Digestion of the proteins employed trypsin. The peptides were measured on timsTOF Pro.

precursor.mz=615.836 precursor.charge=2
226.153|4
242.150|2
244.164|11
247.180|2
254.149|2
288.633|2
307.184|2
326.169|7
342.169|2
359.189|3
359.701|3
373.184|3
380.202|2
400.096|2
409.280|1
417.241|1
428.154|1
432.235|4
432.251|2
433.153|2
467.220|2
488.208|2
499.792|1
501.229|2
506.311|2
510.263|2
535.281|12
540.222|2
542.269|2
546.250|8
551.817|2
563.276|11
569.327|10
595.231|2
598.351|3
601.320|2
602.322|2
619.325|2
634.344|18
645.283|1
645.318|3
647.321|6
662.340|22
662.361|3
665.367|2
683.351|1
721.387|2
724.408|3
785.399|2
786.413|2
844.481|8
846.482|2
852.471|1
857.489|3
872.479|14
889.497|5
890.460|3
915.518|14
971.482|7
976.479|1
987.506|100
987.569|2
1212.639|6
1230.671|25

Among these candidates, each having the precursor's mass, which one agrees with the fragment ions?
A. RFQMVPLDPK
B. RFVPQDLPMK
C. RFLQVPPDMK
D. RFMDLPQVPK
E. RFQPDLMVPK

Candidate A.

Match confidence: high
Peak assignments: 226.153 -> y2-H2O, 244.164 -> y2, 326.169 -> int(PLD), 342.169 -> y3-NH3, 359.189 -> y3, 380.202 -> b6²⁺, 432.235 -> b3, 535.281 -> a4, 546.250 -> b4-NH3, 563.276 -> b4, 569.327 -> y5, 634.344 -> a5, 645.318 -> b5-NH3, 662.340 -> b5, 844.481 -> a7, 872.479 -> b7, 987.506 -> b8, 1230.671 -> precursor